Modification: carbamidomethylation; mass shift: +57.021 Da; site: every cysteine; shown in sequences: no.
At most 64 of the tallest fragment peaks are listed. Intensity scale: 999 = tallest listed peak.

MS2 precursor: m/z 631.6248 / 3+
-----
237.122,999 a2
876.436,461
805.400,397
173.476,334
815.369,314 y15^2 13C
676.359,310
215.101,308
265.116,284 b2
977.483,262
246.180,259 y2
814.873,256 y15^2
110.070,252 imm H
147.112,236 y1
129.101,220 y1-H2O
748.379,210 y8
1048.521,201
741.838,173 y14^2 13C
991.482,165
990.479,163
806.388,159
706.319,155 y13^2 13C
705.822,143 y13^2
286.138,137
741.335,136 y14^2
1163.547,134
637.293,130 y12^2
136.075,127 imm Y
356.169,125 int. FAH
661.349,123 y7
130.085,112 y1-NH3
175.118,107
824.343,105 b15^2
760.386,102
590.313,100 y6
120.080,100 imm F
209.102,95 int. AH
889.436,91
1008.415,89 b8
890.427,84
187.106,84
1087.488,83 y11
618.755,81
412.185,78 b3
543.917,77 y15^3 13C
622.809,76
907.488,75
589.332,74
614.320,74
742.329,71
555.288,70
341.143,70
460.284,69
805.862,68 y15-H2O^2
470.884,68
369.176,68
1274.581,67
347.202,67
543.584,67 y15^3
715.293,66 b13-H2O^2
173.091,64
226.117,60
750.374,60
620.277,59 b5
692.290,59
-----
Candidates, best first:
1. TYFAHWSDHSAGSAEVK (99%)
Molecular formula: C85H117N23O27
Theoretical neutral mass: 1891.8489 Da
Precursor mass error: +1.9 ppm
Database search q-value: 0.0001
Taxon: Labeo rohita
Precursor neutral mass: 1891.853 Da
Stretches of unproven order: T1-Y2, S7-D8, G12-E15
Probable second peptide in the scan: VDATAESELATR (2+, m/z 631.82): y1 175.118, b2 215.101, b3 286.138, y3 347.202, y4 460.284, y6 676.359, y7 805.400, y8 876.436, y9 977.483, y10 1048.521, y11 1163.547

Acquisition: Sampled organism(s): Labeo rohita. Conditions of this sample: material: intestine tissue; treatment: vehicle (PBS injection); time: 48 hours post infection. Protease for the digest: trypsin. Fragmentation: HCD; instrument: Orbitrap Fusion.